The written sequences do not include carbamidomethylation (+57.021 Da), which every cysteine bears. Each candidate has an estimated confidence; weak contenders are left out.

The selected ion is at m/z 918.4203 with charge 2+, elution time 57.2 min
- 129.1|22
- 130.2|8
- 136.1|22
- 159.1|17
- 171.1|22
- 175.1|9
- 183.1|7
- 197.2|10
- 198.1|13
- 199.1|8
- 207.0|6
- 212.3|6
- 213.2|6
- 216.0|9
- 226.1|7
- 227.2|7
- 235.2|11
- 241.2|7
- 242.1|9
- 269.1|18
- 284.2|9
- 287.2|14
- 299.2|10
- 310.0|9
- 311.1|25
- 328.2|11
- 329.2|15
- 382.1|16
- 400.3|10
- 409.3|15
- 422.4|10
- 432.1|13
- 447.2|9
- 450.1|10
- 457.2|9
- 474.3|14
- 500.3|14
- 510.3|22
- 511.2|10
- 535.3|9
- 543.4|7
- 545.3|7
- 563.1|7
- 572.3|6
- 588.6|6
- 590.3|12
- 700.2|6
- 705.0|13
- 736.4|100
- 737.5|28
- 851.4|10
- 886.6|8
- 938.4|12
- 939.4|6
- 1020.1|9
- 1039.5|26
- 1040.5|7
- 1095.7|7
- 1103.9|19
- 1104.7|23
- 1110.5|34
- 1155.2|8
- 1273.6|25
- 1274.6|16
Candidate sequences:
#1 LGASAYYATSDPETFDK (prob. 0.99)
PTMs: none
Error: -0.0 ppm
Bond coverage: 12 of 16
Protein match: NADP-dependent alcohol dehydrogenase C 1 (adhc1, P0CH36)
Location: 218-234
Taxon: Mycolicibacterium smegmatis
Fragment assignments: y1-H2O (129.1); imm. Y (136.1); b2 (171.1); b3 (242.1); b4-H2O (311.1); b4 (329.2); b5-H2O (382.1); b5 (400.3); y3 (409.3); y4 (510.3); a6 (535.3); b6-H2O (545.3); y6 (736.4); y6 isotope (737.5); y7 (851.4); y8 (938.4); y8 isotope (939.4); y9 (1039.5); y9 isotope (1040.5); y10 (1110.5); y11 (1273.6); y11 isotope (1274.6)

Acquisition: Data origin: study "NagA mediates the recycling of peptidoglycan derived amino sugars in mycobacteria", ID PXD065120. The sample is from Mycolicibacterium smegmatis. Experimental condition: material: whole cells; medium: Middlebrook 7H9; time: mid-exponential phase (OD600 0.8); genotype: wild type. The peptides come from proteins digested with trypsin. Data acquired on Orbitrap Fusion. Fragments were measured at unit resolution, so match them within 0.5 m/z.